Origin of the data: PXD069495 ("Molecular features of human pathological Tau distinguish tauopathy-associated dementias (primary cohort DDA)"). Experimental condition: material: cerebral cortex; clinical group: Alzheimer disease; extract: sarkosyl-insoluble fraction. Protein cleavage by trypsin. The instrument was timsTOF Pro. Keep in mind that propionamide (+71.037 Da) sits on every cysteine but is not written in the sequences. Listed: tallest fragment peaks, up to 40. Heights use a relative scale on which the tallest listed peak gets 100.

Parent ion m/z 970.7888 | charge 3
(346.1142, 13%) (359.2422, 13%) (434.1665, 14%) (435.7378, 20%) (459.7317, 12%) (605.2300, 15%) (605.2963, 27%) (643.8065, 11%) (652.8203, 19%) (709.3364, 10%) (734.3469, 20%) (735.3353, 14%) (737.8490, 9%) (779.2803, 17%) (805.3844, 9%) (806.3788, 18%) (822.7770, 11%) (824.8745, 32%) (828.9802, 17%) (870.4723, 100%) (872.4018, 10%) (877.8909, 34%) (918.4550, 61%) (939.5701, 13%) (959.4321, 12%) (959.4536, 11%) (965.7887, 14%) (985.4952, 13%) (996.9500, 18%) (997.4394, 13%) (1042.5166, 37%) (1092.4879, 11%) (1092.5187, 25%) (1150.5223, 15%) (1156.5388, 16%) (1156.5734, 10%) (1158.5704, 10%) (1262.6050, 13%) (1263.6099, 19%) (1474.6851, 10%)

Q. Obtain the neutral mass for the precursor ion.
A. The value is 2909.345 Da, the product of (m/z − 1.00728) and 3.

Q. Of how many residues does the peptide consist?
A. 27 residues long.

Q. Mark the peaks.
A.
359.2422,y3
434.1665,internal FNGD
435.7378,y8^2
605.2963,b6
643.8065,y12-17^2
709.3364,y13^2
734.3469,b7
737.8490,y14^2
805.3844,b8
824.8745,y15^2
870.4723,y8
872.4018,y16-18^2
918.4550,b9
985.4952,y9
996.9500,y18^2
1042.5166,y10
1092.4879,b10
1156.5734,y11
1262.6050,b12
1263.6099,b12 isotope
1474.6851,y14

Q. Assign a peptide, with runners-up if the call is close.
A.
* VPSSYAEALCGLCGNFNGDPADDLALR, almost certain, 99%

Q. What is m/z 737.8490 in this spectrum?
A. At m/z 737.8490 the ion is y14^2, which denotes the last 14 residues (GNFNGDPADDLALR), charge 2+.